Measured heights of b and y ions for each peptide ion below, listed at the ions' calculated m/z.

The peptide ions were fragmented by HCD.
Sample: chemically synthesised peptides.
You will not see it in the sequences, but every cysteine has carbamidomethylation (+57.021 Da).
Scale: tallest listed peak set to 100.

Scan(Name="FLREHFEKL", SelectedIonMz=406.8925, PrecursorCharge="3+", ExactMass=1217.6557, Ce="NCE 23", mz_array=[132.102, 260.197, 261.160, 268.658, 337.187, 342.185, 389.239, 415.719, 417.261, 479.759, 480.240, 536.301, 536.308, 544.288, 546.303, 683.362, 802.409, 830.431, 959.473], intensity_array=[20, 17, 4, 7, 6, 57, 14, 15, 3, 40, 42, 100, 100, 41, 7, 27, 3, 9, 23], assignment=["y1", "y2", "b2", "y4^2", "y5^2", "b5^2", "y3", "b6^2", "b3", "y7^2", "b7^2", "y8^2", "y4", "b8^2", "b4", "b5", "y6", "b6", "b7"])

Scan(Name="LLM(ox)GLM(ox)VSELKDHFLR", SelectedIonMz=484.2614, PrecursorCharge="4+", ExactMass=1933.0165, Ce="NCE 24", mz_array=[175.119, 218.139, 227.175, 286.669, 288.203, 344.182, 374.211, 382.208, 408.230, 415.231, 431.232, 435.271, 464.243, 464.772, 500.591, 501.938, 520.945, 529.293, 544.316, 569.957, 572.330, 572.809, 607.651, 622.343, 687.357, 691.352, 695.861, 752.403, 780.914, 790.420, 815.452, 854.431], intensity_array=[2, 1, 18, 1, 1, 1, 3, 6, 2, 3, 4, 3, 12, 11, 1, 2, 20, 15, 18, 100, 3, 56, 24, 43, 4, 13, 12, 2, 8, 2, 1, 1], assignment=["y1", "y3^2", "b2", "y4^2", "y2", "y5^2", "b3", "y9^3", "y6^2", "y10^3", "b4", "y3", "y11^3", "y7^2", "b13^3", "y12^3", "y13^3", "y8^2", "b5", "y14^3", "y4", "y9^2", "y15^3", "y10^2", "y5", "b6", "y11^2", "y12^2", "y13^2", "b7", "y6", "y14^2"])

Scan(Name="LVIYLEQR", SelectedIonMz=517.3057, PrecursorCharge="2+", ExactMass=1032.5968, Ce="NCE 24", mz_array=[175.119, 213.160, 273.156, 303.178, 326.244, 354.687, 411.229, 432.220, 460.764, 489.307, 545.304, 602.391, 708.367, 821.452, 920.520], intensity_array=[6, 100, 1, 6, 23, 1, 48, 16, 4, 6, 34, 2, 50, 77, 5], assignment=["y1", "b2", "y4^2", "y2", "b3", "y5^2", "y6^2", "y3", "y7^2", "b4", "y4", "b5", "y5", "y6", "y7"])

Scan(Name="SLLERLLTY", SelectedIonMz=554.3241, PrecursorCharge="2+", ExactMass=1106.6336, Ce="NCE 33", mz_array=[182.081, 201.123, 283.129, 300.179, 314.207, 356.721, 599.351, 665.398, 712.435, 794.441, 825.519, 907.525, 926.567, 1020.609], intensity_array=[38, 27, 37, 2, 2, 1, 11, 11, 16, 36, 40, 100, 15, 1], assignment=["y1", "b2", "y2", "b5^2", "b3", "b6^2", "b5", "y5", "b6", "y6", "b7", "y7", "b8", "y8"])

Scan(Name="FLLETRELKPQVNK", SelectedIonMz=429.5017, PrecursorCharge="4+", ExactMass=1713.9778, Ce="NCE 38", mz_array=[147.113, 261.156, 261.160, 293.171, 360.224, 404.907, 447.921, 485.616, 485.617, 488.283, 585.336, 606.857, 671.378, 713.430, 727.920, 727.922, 760.435], intensity_array=[48, 75, 75, 44, 49, 8, 5, 14, 14, 19, 100, 26, 37, 6, 23, 23, 9], assignment=["y1", "y2", "b2", "y5^2", "y3", "y10^3", "y11^3", "y12^3", "b12^3", "y4", "y5", "y10^2", "y11^2", "y6", "y12^2", "b12^2", "b6"])